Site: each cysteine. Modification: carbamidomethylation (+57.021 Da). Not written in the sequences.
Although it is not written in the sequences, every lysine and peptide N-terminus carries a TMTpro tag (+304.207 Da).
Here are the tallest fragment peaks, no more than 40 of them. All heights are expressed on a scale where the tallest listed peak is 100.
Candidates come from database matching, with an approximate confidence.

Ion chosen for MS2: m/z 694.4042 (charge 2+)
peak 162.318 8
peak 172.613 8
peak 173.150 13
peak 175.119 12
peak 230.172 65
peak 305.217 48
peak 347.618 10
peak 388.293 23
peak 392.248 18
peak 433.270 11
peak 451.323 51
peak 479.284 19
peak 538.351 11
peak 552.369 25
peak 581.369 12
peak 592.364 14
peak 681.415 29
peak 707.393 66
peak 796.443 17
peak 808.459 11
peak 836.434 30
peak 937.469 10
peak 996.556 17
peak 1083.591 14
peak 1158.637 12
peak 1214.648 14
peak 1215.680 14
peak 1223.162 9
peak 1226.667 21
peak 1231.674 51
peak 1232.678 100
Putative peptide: SSLDETK 99%
Mods: only the fixed ones
Formula: C47[13C]14H104N10[15N]4O21
Precursor mass error: +6.3 ppm
Explained intensity: 44%
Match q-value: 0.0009
From protein: Paralemmin-3 (Palm3, A2TJV2)
Protein's organism: Mus musculus
Annotated peaks: 451.32 [y1], 552.37 [y2], 681.42 [y3], 796.44 [y4], 996.56 [y6], 392.25 [b1], 479.28 [b2], 592.36 [b3], 707.39 [b4], 836.43 [b5], 305.22 [cleaved tag]

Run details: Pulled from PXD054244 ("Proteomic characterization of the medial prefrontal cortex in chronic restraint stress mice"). The sample analysed here came from Mus musculus. Recorded for this sample: material: medial prefrontal cortex. Protease used: trypsin. Instrument for these spectra: Orbitrap Fusion Lumos.